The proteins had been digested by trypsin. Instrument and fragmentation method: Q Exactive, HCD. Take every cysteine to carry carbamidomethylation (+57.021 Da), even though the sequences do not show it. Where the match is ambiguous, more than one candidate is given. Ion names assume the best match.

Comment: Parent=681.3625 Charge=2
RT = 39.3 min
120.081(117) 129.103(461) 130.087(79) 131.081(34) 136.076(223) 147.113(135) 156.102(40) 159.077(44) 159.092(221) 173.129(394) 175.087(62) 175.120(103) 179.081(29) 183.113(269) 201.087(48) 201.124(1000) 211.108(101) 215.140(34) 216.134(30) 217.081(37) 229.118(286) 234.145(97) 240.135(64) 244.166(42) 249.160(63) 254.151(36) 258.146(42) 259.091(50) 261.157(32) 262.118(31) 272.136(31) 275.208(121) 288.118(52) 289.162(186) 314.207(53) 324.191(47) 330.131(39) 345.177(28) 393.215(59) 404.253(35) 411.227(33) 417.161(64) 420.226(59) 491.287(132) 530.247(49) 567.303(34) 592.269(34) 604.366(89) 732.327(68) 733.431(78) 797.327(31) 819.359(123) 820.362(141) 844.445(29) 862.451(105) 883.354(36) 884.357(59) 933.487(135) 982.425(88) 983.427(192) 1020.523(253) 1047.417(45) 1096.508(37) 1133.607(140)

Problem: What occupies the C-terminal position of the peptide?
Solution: K, that is, lysine.

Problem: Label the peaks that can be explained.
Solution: {"y1 +K": 147.113, "y2 +K": 275.208, "y3 +E": 404.253, "y4 +S": 491.287, "y5 +L": 604.366, "y7 +EE": 862.451, "y8 +A": 933.487, "y9 +S": 1020.523, "y10 +L": 1133.607, "y10++": 567.303, "b2 +EV": 229.118, "y1-H2O": 129.103, "y1-NH3": 130.087, "y7-H2O": 844.445, "b2-H2O": 211.108, "b3-H2O": 324.191, "b4-H2O": 411.227, "a2": 201.124, "a3": 314.207, "internal SA-CO": 131.081, "internal SA": 159.077, "internal AE": 201.087, "internal SE": 217.081, "internal EK-H2O": 240.135, "internal EK": 258.146, "internal EE": 259.091, "internal SAE": 288.118, "internal AEE": 330.131, "internal SEK": 345.177, "internal SAEE": 417.161}

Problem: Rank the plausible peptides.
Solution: EVLSAEELSEKK
Match confidence: 99%

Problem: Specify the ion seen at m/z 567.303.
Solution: The signal at m/z 567.303 corresponds to y10++, namely the last 10 residues (LSAEELSEKK), charge 2+.

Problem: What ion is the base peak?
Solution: m/z 201.124 corresponds to a2, i.e. the first 2 residues (EV), charge 1+, minus CO.

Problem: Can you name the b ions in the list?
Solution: b2.

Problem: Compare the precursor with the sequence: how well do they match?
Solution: The m/z calculates to 681.3616, so the error is +1.4 ppm.